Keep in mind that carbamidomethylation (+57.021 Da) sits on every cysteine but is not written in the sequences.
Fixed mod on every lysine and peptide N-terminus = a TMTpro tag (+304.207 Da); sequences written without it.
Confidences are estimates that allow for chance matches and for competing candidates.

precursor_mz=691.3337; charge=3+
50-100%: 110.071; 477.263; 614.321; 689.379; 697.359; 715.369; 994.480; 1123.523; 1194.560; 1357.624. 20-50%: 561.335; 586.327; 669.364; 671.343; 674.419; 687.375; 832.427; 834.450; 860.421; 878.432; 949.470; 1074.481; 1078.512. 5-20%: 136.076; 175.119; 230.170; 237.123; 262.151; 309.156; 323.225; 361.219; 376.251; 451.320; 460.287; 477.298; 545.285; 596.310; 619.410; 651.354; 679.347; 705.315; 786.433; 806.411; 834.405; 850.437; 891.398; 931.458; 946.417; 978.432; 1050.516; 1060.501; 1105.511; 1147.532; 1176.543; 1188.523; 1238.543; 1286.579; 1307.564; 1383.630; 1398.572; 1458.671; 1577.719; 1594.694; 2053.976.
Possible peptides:
1. GDHTYAECCLTVVSR | near certain
Modified residues: only the fixed ones | Calculated monoisotopic mass: 2070.9788 Da | Mass error: +0.3 ppm | Source protein: Membrane-associated phosphatidylinositol transfer protein 1 (Pitpnm1, Q5U2N3) | Taxon: Rattus norvegicus | Residues whose order the peaks leave open: G1-D2
Annotation:
| m/z | ion |
|---|---|
| 110.071 | Imm-H |
| 136.076 | Imm-Y |
| 175.119 | y1 |
| 262.151 | y2 |
| 361.219 | y3 |
| 460.287 | y4 |
| 477.263 | b2 |
| 561.335 | y5 |
| 586.327 | a3 |
| 596.310 | b3-H2O |
| 614.321 | b3 |
| 674.419 | y6 |
| 687.375 | a4 |
| 697.359 | b4-H2O |
| 715.369 | b4 |
| 834.450 | y7 |
| 850.437 | a5 |
| 860.421 | b5-H2O |
| 878.432 | b5 |
| 931.458 | b6-H2O |
| 949.470 | b6 |
| 994.480 | y8 |
| 1050.516 | a7 |
| 1060.501 | b7-H2O |
| 1078.512 | b7 |
| 1105.511 | y9-H2O |
| 1123.523 | y9 |
| 1176.543 | y10-H2O |
| 1194.560 | y10 |
| 1238.543 | b8 |
| 1357.624 | y11 |
| 1398.572 | b9 |
| 1458.671 | y12 |
| 1577.719 | y13-H2O |
| 1594.694 | b11-H2O |

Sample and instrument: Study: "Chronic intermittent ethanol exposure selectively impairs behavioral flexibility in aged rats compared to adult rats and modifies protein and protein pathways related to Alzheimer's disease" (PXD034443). Derived from Rattus norvegicus. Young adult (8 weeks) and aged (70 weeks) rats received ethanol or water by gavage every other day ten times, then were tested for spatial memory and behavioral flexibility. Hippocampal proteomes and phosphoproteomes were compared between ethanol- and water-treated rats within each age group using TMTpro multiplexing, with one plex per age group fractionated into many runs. Experimental condition: material: hippocampus; time: young adult (8 weeks old at start); tmt mix: ethanol gavage and water gavage rats; fraction: 16. The protease used was trypsin. The data come from Q Exactive HF.